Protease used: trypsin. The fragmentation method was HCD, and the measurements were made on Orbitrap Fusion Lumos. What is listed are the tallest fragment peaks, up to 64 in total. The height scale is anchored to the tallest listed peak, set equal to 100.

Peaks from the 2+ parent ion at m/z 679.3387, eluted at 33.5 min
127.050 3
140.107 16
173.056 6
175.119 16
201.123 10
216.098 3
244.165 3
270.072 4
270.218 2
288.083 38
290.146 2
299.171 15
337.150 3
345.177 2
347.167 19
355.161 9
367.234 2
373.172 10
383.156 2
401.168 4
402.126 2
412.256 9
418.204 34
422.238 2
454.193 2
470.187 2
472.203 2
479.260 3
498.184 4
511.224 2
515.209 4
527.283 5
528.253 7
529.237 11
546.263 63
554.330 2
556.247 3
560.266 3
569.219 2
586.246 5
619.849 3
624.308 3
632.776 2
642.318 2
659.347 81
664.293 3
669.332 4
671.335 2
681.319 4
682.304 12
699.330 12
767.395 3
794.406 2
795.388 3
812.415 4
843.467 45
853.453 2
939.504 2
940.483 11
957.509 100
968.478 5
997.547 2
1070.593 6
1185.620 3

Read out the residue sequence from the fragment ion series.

The precursor's neutral mass is 1356.663 Da, given m/z 679.3387 and charge 2+.

y-ion ladder, read starting at the C-terminus, from H2O plus a proton (19.018):
y1 175.119: +156.101 = R
y2 290.146: +115.027 = D
y3 347.167: +57.021 = G
y4 418.204: +71.037 = A
y5 546.263: +128.059 = Q
y6 659.347: +113.084 = L/I
y? 843.467: +184.120 = perhaps A + L/I (order unknown)
y? 957.509: +114.042 = N
y? 1070.593: +113.084 = L/I
y? 1185.620: +115.027 = D
Last y ion to whole peptide (MH+): 172.05 = perhaps D + G (order unknown)

We read the b series from the N-terminus, starting from a proton (1.007):
b2 173.056: +172.049 = perhaps D + G (order unknown)
b3 288.083: +115.027 = D
b4 401.168: +113.085 = L/I
b5 515.209: +114.041 = N
b? 699.330: +184.121 = perhaps A + L/I (order unknown)
b? 812.415: +113.085 = L/I

So far the sequence reads <gap 172.049>DLN<gap 184.121>LQAGDR, with masses in place of the unread parts. Mass does not tell L from I, so L stands for either.

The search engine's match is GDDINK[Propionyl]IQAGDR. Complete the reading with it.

172.049 = GD (calculated 172.048)
184.121 = K[Propionyl] (calculated 184.121)
Its calculated mass is 1356.663 Da, and the precursor gives 1356.663.

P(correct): 0.90
Peaks accounted for: [(957.509, "y8"), (659.347, "y6"), (546.263, "y5"), (843.467, "y7"), (288.083, "b3"), (418.204, "y4"), (347.167, "y3"), (175.119, "y1"), (299.171, "int. NK[Propionyl]"), (699.330, "b6"), (682.304, "b6-NH3"), (529.237, "y5-NH3"), (373.172, "a4"), (412.256, "int. INK[Propionyl]"), (528.253, "y5-H2O"), (173.056, "b2"), (1070.593, "y9"), (527.283, "y9-NH3 2+"), (401.168, "b4"), (515.209, "b5"), (498.184, "b5-NH3"), (812.415, "b7"), (270.072, "b3-H2O"), (681.319, "b6-H2O"), (479.260, "y8 2+"), (795.388, "b7-NH3"), (1185.620, "y10"), (671.335, "a6"), (422.238, "y7 2+"), (290.146, "y2"), (642.318, "y6-NH3"), (939.504, "y8-H2O"), (383.156, "b4-H2O"), (794.406, "b7-H2O")]